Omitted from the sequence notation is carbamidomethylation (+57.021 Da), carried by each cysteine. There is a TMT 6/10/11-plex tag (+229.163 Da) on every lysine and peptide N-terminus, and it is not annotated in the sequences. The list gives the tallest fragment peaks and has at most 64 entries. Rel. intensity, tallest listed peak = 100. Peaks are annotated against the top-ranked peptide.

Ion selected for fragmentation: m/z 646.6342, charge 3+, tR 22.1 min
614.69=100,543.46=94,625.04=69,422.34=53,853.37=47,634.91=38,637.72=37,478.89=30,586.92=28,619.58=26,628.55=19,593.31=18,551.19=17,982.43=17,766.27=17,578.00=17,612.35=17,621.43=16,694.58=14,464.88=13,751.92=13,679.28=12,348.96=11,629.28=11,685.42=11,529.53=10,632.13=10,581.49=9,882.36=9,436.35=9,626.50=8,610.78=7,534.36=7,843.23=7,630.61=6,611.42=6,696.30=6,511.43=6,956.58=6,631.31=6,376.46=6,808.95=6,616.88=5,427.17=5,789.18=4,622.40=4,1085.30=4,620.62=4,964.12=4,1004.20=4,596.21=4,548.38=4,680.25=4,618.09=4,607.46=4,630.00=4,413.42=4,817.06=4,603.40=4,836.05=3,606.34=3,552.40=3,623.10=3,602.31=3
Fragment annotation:
| m/z | ion |
|---|---|
| 551.19 | y4 |
| 679.28 | y5 +Q |
| 766.27 | y6 +S |
| 853.37 | y7 +S |
| 427.17 | y7^2 |
| 982.43 | y8 +E |
| 548.38 | y9^2 +L |
| 581.49 | b3 +HTL |
| 696.30 | b4 +D |
| 348.96 | b4^2 |
| 422.34 | b5^2 +M[+15.9949] |
| 956.58 | b6 +L |
| 478.89 | b6^2 |
| 543.46 | b7^2 +E |
| 586.92 | b8^2 +S |
| 694.58 | b10^2 +SQ |
| 751.92 | b11^2 +D |
| 808.95 | b12^2 +N |
| 882.36 | b13^2 +M[+15.9949] |
| 578.00 | b8-H2O^2 |
| 621.43 | b9-H2O^2 |
| 685.42 | b10-H2O^2 |
| 680.25 | y5 M+1 |
Top hit: HTLDM[+15.9949]LESSQDNM[+15.9949]R 99%
PTMs: oxidation on M5 and oxidation on M13
Formula: C74[13C]4H129N22[15N]O30S2
Calculated monoisotopic mass: 1936.8822 Da
Matched intensity: 47%
Cleavages seen: 11 of 13
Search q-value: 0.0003
Protein match: Inactive phospholipase C-like protein 2 (PLCL2, Q9UPR0)
Residues: 255-268
Species: Homo sapiens
Measured neutral mass: 1936.881 Da
Order taken from the database: H1-L3

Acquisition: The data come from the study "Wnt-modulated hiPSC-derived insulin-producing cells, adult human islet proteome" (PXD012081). Species: Homo sapiens. The sample: run type: fraction series; material: hiPSC-derived pancreatic endocrine cells and adult pancreatic islets (mixed in TMT pool); extract: basic pH reversed-phase peptide fraction. The proteins underwent trypsin digestion. The mass spectrometer used was Orbitrap Fusion, with CID as the fragmentation method. Fragment masses are of low resolution, good to about 0.5 m/z.